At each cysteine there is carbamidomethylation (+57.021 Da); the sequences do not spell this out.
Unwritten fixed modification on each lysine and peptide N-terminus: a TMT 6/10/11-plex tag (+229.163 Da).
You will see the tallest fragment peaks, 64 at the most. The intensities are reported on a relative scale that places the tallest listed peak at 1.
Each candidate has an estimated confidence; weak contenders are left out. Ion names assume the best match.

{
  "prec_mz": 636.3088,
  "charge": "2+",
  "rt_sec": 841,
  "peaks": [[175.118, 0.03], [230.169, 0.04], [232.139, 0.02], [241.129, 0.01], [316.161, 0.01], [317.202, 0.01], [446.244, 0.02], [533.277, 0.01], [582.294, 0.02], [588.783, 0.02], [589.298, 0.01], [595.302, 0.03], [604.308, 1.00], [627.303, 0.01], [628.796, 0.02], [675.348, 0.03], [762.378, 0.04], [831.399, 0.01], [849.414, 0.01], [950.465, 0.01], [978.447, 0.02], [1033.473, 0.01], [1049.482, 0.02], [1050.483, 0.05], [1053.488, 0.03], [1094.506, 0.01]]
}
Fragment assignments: 175.118 y1 | 317.202 b1 | 446.244 b2 | 533.277 b3 | 604.308 b4 | 675.348 b5 | 762.378 b6 | 849.414 b7 | 950.465 b8 | 831.399 b7-H2O | 627.303 parent-H2O(2+) | 230.169 whole tag
Ranked matches:
- SESAASSTM(+15.99)R - 0.99
Mods: oxidation on M9
Chemical formula: C46[13C]4H87N14[15N]O21S
Bond coverage: 9 of 9
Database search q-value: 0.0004
Source protein: Telomeric repeat-binding factor 2 (Terf2, O35144)
Position in protein: 291-300
Protein's organism: Mus musculus

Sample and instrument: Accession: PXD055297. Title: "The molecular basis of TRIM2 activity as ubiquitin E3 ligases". Species listed for the study: Homo sapiens and Mus musculus. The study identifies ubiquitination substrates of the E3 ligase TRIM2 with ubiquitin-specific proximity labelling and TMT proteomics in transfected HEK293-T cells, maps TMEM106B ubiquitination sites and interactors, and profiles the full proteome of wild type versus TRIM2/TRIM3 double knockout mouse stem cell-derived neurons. Recorded for this sample: method: TMT isobaric labelling, high pH reversed-phase fractionation, nanoLC-MS/MS DDA; fraction: fraction 3. For digestion, trypsin was used. Fragmentation used: HCD.